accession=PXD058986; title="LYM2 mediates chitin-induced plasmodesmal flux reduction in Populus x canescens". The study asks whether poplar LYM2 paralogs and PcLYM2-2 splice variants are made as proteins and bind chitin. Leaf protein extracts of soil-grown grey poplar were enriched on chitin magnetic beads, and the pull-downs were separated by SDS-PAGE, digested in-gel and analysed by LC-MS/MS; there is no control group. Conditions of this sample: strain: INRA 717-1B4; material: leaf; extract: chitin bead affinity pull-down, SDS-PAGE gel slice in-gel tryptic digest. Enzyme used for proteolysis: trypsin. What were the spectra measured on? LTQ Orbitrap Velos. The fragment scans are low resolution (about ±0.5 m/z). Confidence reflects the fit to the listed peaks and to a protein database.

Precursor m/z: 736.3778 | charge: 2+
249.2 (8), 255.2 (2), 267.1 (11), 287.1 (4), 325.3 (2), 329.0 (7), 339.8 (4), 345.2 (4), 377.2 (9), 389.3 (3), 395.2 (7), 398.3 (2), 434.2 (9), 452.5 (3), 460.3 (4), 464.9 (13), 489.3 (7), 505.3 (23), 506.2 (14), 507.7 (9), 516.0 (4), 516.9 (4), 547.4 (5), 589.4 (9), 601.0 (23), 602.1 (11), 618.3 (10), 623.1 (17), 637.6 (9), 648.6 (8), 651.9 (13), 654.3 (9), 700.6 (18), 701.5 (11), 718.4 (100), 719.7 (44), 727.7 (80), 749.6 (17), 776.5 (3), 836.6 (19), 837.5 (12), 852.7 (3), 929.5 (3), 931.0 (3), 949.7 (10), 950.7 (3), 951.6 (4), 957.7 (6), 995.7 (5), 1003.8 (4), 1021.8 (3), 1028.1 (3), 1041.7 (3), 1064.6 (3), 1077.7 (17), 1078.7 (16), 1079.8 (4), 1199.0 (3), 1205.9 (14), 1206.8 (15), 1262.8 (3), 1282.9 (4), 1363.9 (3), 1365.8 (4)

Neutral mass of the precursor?
Using (m/z − 1.00728) × 2, the mass is 1470.741 Da.

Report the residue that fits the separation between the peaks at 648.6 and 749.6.
Gap 101.0: threonine (T), residue mass 101.0.

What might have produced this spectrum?
EHQGALSTTSSVVR - confident

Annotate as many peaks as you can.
[(460.3, "y4"), (547.4, "y5"), (648.6, "y6"), (749.6, "y7"), (836.6, "y8"), (949.7, "y9"), (1077.7, "y11"), (1205.9, "y12"), (267.1, "b2"), (395.2, "b3"), (249.2, "b2-18"), (377.2, "b3-18"), (434.2, "b4-18"), (505.3, "b5-18"), (618.3, "b6-18"), (995.7, "b10-17"), (727.7, "parent-18^2+"), (837.5, "y8 iso1"), (950.7, "y9 iso1")]

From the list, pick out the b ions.
b2 and b3.

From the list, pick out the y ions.
y4, y5, y6, y7, y8, y9, y11 and y12.

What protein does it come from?
Dolichyl-diphosphooligosaccharide--protein glycosyltransferase subunit 2 (POPTR_005G226100, B9H8P2, Populus trichocarpa), residues 245 to 258; the same sequence is also encoded elsewhere (other genes: 2).

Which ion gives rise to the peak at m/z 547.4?
The ion y5 accounts for m/z 547.4: the last 5 residues (SSVVR), charge 1+.